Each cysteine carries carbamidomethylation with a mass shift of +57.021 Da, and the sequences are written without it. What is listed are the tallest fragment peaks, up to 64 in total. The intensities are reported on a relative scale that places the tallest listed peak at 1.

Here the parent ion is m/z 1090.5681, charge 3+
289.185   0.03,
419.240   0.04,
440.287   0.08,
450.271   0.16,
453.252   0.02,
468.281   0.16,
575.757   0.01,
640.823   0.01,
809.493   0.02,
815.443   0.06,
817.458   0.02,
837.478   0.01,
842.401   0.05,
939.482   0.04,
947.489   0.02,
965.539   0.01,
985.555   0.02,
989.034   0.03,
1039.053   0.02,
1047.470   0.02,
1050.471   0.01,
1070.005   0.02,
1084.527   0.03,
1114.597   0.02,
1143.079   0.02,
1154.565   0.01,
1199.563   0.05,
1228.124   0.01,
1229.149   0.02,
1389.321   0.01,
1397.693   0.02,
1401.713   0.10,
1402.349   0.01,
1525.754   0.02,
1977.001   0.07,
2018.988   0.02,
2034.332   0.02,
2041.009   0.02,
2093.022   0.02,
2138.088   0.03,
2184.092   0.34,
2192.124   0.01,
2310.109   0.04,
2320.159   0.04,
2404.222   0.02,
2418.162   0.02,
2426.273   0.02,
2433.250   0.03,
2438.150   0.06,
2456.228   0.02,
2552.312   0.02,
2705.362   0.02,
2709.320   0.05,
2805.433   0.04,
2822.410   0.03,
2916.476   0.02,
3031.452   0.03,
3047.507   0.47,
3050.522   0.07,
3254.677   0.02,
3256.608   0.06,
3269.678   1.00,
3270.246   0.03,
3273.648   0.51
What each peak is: 419.240 (y3), 815.443 (y7), 985.555 (y9), 1114.597 (y10), 2705.362 (y23), 1401.713 (y24^2+), 468.281 (b5), 947.489 (b17^2+), 1143.079 (b20^2+), 1228.124 (b22^2+), 2552.312 (b23), 1084.527 (y19-17^2+), 450.271 (b5-18), 2138.088 (b19-18), 440.287 (a5), 3269.678 (precursor)
Best hit: GPVTIPYPLFQSHVEDLYVEGLPEGIPFR
ID confidence: high
Chemical formula: C155H229N35O43
Bond coverage: 8 of 28
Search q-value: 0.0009
From protein: General transcription factor II-I (GTF2I, P78347)
Organism: Homo sapiens
Observed mass: 3268.682 Da
Residues the ladder does not order: G1-I5, Y7-L17, Y18-V19, G21-L22, E24-I26, P27-R29

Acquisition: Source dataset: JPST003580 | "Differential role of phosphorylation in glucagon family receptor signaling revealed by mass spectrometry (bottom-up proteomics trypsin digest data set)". Taxonomy: Homo sapiens. Conditions of this sample: strain: FreeStyle 293-F; material: cells; treatment: biotinylated GCGR antagonist; dose: 1 µM; time: 10 min. Proteins were cut into peptides with trypsin.